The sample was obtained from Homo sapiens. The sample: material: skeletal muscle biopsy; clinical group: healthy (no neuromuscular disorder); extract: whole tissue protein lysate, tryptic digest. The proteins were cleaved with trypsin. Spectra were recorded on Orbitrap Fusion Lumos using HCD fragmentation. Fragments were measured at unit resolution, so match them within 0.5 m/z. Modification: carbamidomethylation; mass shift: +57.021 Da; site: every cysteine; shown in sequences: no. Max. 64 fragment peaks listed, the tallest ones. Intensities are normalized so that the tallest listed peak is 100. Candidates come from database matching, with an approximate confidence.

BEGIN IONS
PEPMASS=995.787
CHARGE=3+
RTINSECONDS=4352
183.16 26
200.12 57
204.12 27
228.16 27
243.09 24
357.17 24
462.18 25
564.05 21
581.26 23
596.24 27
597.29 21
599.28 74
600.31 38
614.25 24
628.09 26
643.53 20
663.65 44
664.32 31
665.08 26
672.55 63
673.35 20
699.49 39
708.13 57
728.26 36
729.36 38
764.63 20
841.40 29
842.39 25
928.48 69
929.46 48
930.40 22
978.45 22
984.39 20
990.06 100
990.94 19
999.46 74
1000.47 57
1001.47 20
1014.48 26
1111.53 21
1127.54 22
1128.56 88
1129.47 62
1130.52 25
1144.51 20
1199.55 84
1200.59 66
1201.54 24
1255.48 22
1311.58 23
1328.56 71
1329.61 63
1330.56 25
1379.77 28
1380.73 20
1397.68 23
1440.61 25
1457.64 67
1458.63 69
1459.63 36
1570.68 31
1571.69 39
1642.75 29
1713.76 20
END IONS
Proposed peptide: QVEQEKCELQ[Deamidated]AALEEAEASLEHEEGK
Match confidence: very weak
Competing matches: QVEQEKCEIQ[Deamidated]AALEEAEASLEHEEGK (very weak); QVEQEKCELQAALEEAEASLEHEEGK picked at isotope +1 (very weak)
Neutral mass: 2984.339 Da
Annotated peaks, assuming the first: 204.12 (y(2)), 462.18 (y(4)), 599.28 (y(5)), 728.26 (y(6)), 841.40 (y(7)), 928.48 (y(8)), 999.46 (y(9)), 1128.56 (y(10)), 1199.55 (y(11)), 1328.56 (y(12)), 1457.64 (y(13)), 729.36 (y(13)^2+), 1570.68 (y(14)), 978.45 (y(18)^2+), 1379.77 (y(24)^2+), 228.16 (b(2)), 357.17 (b(3)), 243.09 (b(4)^2+), 614.25 (b(5)), 1144.51 (b(9)), 581.26 (y(5)-18), 1111.53 (y(10)-17), 1311.58 (y(12)-17), 1440.61 (y(13)-17), 596.24 (b(5)-18), 1014.48 (b(8)-17), 1127.54 (b(9)-17), 1255.48 (b(10)-18), 1397.68 (b(12)-18), 200.12 (a(2)), 990.06 (precursor-18^3+), 600.31 (y(5) M+1), 1000.47 (y(9) M+1), 1129.47 (y(10) M+1), 1200.59 (y(11) M+1), 1329.61 (y(12) M+1), 1458.63 (y(13) M+1)